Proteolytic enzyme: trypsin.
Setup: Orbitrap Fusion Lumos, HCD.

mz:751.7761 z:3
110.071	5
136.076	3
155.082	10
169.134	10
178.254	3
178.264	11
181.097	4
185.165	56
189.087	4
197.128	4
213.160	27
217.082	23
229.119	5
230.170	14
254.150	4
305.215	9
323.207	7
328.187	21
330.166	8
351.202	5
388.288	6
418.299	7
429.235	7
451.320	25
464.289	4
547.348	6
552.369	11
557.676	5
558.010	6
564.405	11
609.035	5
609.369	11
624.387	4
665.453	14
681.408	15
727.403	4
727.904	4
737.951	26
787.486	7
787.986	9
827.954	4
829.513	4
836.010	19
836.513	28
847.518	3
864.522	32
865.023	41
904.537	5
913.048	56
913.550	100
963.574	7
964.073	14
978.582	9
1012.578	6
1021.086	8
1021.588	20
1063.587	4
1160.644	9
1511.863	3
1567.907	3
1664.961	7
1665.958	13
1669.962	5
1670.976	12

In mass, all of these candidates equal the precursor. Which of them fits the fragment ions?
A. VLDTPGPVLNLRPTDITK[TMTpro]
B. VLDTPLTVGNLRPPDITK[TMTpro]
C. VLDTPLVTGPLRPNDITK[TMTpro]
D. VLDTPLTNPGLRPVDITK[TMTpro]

The answer is VLDTPGPVLNLRPTDITK[TMTpro], option A.

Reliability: firm, 99%
Identified fragments: internal PG = 155.08; internal PV-CO = 169.13; a2 = 185.17; internal DT-CO = 189.09; internal PV = 197.13; b2 = 213.16; internal DT = 217.08; internal LD = 229.12; internal GPV = 254.15; intact tag = 305.22; b3 = 328.19; internal LDT = 330.17; internal PGPV = 351.20; b4 = 429.24; y1 = 451.32; internal PGPVL = 464.29; y2 = 552.37; y8(2+) = 624.39; y3 = 665.45; y9(2+) = 681.41; y10(2+) = 737.95; y11(2+) = 787.49; y11(2+) iso1 = 787.99; y12(2+) = 836.01; y12(2+) iso1 = 836.51; y13(2+) = 864.52; y13(2+) iso1 = 865.02; y14-NH3(2+) = 904.54; y14(2+) = 913.05; y14(2+) iso1 = 913.55; y15(2+) = 963.57; y15(2+) iso1 = 964.07; y6 = 978.58; y16-NH3(2+) = 1012.58; y16(2+) = 1021.09; y16(2+) iso1 = 1021.59